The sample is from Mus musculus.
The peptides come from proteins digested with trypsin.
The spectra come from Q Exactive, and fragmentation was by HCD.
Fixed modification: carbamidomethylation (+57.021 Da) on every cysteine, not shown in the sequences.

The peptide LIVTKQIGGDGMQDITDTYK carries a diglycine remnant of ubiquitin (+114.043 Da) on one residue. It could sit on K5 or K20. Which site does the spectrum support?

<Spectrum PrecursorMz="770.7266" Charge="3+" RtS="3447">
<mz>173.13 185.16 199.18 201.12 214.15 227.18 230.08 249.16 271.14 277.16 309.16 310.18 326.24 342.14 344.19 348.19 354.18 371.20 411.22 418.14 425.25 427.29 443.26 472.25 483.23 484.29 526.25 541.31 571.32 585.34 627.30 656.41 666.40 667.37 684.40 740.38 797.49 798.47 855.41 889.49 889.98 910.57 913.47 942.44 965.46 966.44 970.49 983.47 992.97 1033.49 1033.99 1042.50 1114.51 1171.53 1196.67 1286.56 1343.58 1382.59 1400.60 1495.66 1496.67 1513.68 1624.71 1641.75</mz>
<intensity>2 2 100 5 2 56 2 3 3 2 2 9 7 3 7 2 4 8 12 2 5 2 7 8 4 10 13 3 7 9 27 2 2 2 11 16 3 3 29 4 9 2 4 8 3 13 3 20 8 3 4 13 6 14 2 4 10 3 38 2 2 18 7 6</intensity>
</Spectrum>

K5 bears the modification, and the peptide is LIVTK(gg)QIGGDGMQDITDTYK. The ions y5 at 627.30, y7 at 855.41 and y8 at 983.47 fit K5 and not K20.

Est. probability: 99%
Annotation:
mz,ion
173.13,internal VT-CO
199.18,a2
201.12,internal VT
227.18,b2
230.08,internal GGD
310.18,y2
326.24,b3
344.19,internal TK(gg)
371.20,internal K(gg)Q
411.22,y3
425.25,internal VTK(gg)-H2O
427.29,b4
443.26,internal VTK(gg)
472.25,internal TK(gg)Q
483.23,y8-H2O++
484.29,internal K(gg)QI
526.25,y4
541.31,internal K(gg)QIG
571.32,internal VTK(gg)Q
585.34,internal TK(gg)QI
627.30,y5
740.38,y6
797.49,b6
855.41,y7
910.57,b7
942.44,y16++
965.46,y8-H2O
966.44,y8-NH3
983.47,y8
992.97,y17++
1033.49,y18-H2O++
1033.99,y18-NH3++
1042.50,y18++
1114.51,y9
1171.53,y10
1196.67,b11
1286.56,y11
1343.58,y12
1382.59,y13-H2O
1400.60,y13
1495.66,y14-H2O
1496.67,y14-H2O iso1
1513.68,y14
1624.71,y15-NH3
1641.75,y15